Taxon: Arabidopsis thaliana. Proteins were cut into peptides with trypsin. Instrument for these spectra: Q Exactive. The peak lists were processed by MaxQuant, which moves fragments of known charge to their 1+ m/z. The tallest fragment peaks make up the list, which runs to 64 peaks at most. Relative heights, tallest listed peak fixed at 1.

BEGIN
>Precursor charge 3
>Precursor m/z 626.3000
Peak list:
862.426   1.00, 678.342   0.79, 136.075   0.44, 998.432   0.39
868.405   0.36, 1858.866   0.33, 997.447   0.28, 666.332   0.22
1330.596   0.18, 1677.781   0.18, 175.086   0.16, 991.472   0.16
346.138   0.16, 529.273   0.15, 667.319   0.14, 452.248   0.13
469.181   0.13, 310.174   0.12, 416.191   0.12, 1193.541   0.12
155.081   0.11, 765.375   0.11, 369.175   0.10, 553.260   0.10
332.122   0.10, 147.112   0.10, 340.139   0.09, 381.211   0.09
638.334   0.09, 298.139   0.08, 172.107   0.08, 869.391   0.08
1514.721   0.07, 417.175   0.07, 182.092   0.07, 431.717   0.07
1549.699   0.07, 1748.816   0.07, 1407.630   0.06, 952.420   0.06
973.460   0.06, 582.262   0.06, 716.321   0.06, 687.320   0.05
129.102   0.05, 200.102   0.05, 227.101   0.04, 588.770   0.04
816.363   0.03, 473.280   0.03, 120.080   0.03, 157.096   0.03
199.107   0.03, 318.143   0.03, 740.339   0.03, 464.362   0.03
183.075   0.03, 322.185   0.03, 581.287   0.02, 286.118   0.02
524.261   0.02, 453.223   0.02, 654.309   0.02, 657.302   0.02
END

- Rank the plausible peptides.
  1. QAYAIHW[+15.9949]EPSPEAAYK (90%)

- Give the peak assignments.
  129.10 = y1-H2O; 136.08 = Imm-Y; 147.11 = y1; 172.11 = a2; 182.09 = b2-H2O; 183.08 = b2-NH3; 199.11 = EP-CO internal; 200.10 = b2; 227.10 = EP internal; 298.14 = PEA internal; 310.17 = y2; 322.19 = AIH internal; 332.12 = W[+15.9949]E internal; 340.14 = HW[+15.9949] internal; 346.14 = b3-NH3; 369.18 = PEAA internal; 381.21 = y3; 416.19 = b4-H2O; 417.18 = b4-NH3; 431.72 = y8²⁺; 452.25 = y4; 453.22 = IHW[+15.9949] internal; 469.18 = HW[+15.9949]E internal; 524.26 = AIHW[+15.9949] internal; 529.27 = b5-H2O; 553.26 = PSPEAA internal; 581.29 = y5; 582.26 = IHW[+15.9949]E internal; 666.33 = b6-H2O; 667.32 = b6-NH3; 678.34 = y6; 765.38 = y7; 862.43 = y8; 868.41 = b7-H2O; 869.39 = b7-NH3; 973.46 = y9-H2O; 991.47 = y9; 997.45 = b8-H2O; 998.43 = b8-NH3; 1193.54 = y10; 1330.60 = y11; 1407.63 = b12-H2O; 1514.72 = y13; 1549.70 = b14-H2O; 1677.78 = y14; 1748.82 = y15